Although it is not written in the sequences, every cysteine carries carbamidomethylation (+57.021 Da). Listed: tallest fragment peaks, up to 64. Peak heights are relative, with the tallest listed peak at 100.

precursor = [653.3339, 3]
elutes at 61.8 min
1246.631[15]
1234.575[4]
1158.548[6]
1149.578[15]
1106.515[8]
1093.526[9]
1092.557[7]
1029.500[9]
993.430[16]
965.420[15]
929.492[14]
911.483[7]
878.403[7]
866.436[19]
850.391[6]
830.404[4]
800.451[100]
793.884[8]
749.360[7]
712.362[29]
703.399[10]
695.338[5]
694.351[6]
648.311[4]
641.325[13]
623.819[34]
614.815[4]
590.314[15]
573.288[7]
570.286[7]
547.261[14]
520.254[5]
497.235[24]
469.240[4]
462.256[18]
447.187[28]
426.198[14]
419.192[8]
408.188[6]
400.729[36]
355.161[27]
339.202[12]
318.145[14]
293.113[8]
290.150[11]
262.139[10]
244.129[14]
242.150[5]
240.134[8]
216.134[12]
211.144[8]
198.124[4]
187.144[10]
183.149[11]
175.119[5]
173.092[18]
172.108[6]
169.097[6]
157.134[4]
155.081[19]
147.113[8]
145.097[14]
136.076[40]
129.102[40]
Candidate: SKPAADAAPGYEPLQSLDK
Estimated confidence: 0.99
Chemical formula: C86H136N22O30
Calculated mass: 1956.9793 Da
Precursor error: +0.3 ppm
Bond coverage: 13 of 18
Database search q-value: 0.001
Taxon: Phaffia rhodozyma
Cleavage: one end was not made by the enzyme
Assignments:
129.102 y1-H2O
136.076 immonium Y
147.113 y1
155.081 internal PG
169.097 internal PA
183.149 internal PL-CO
198.124 b2-H2O
211.144 internal PL
216.134 b2
240.134 internal PAA
242.150 internal LQ
244.129 y2-H2O
262.139 y2
293.113 internal YE
318.145 internal PGY
339.202 internal PLQ
355.161 internal PAAD
400.729 y7^2
426.198 internal PAADA
447.187 internal PGYE
462.256 y4
497.235 internal PAADAA
570.286 b6
573.288 y5-NH3
590.314 y5
614.815 y11-H2O^2
623.819 y11^2
641.325 b7
694.351 b8-H2O
695.338 b8-NH3
703.399 y6
712.362 b8
800.451 y7
866.436 b10
911.483 y8-H2O
929.492 y8
1029.500 b11
1092.557 y9
1149.578 y10
1158.548 b12
1246.631 y11

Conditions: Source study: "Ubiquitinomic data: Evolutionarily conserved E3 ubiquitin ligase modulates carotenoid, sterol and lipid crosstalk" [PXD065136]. Taxonomy: Phaffia rhodozyma. The digesting enzyme was trypsin. Spectra were acquired by HCD fragmentation; the instrument was Q Exactive HF-X.